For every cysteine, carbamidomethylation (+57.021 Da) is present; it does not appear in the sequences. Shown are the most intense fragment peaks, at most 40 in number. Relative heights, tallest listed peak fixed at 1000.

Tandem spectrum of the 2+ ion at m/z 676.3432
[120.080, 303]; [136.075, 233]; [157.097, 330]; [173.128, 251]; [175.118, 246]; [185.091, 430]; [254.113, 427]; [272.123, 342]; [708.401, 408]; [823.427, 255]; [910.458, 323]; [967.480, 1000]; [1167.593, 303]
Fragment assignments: y1 +R 175.12, y6 708.40, y7 +D 823.43, y8 +S 910.46, y9 +G 967.48, y11 +SL 1167.59, b2 +SP 185.09, b3 +S 272.12, b3-H2O 254.11, a2 157.10, imm(F) 120.08
Suggested sequence: SPSLGSDLTFATR
Match confidence: confident
Mass error: -4.5 ppm
Bonds covered: 7 of 12
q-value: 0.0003
Species: Bos taurus

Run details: The sample derives from Bos taurus. Conditions of this sample: strain: TBL20 (BL20 infected with Theileria annulata Hissar); material: extracellular vesicles from culture supernatant; treatment: Theileria annulata infection; time: 12 hours conditioning; medium: RPMI with 20% EV-depleted fetal calf serum; extract: ultracentrifugation EV pellet, tryptic digest. Proteins were proteolysed with trypsin. Source instrument: Q Exactive.